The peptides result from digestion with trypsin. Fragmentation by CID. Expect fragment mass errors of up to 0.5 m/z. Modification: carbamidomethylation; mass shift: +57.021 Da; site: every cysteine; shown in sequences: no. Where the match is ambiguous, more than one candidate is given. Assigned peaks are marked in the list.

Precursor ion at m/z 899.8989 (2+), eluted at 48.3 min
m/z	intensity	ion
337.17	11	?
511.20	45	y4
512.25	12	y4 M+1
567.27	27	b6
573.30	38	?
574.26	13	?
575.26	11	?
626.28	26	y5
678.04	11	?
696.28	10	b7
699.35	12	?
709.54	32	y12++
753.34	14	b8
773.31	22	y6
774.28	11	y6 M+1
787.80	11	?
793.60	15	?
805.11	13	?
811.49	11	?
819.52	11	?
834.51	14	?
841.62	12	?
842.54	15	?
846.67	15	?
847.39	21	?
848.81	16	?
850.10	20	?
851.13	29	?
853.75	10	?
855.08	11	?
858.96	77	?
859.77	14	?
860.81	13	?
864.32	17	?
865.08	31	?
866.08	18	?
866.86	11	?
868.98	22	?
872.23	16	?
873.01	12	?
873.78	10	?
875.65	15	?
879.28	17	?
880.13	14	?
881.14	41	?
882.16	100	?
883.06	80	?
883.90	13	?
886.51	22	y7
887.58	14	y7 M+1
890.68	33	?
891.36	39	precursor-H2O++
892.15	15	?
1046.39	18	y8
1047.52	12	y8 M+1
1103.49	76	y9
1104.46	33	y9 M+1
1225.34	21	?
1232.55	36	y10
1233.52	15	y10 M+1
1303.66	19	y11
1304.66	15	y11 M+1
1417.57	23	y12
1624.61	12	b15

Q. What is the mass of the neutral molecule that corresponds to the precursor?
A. Take the m/z, subtract 1.00728, multiply what remains by 2, and you get 1797.783 Da.

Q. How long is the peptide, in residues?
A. Length: 16 residues.

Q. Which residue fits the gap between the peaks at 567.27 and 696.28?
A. gap=129.01; residue=glutamate (E); residue mass=129.04

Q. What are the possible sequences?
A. (pyro)-QNGVNAEGCLFDQHAR - 0.99

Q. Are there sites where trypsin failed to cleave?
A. No missed sites.

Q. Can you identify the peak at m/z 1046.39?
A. m/z 1046.39 is labelled y8, which refers to the last 8 residues (CLFDQHAR), charge 1+.

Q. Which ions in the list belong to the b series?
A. b6, b7, b8 and b15.

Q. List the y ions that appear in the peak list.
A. y4, y5, y6, y7, y8, y9, y10, y11 and y12.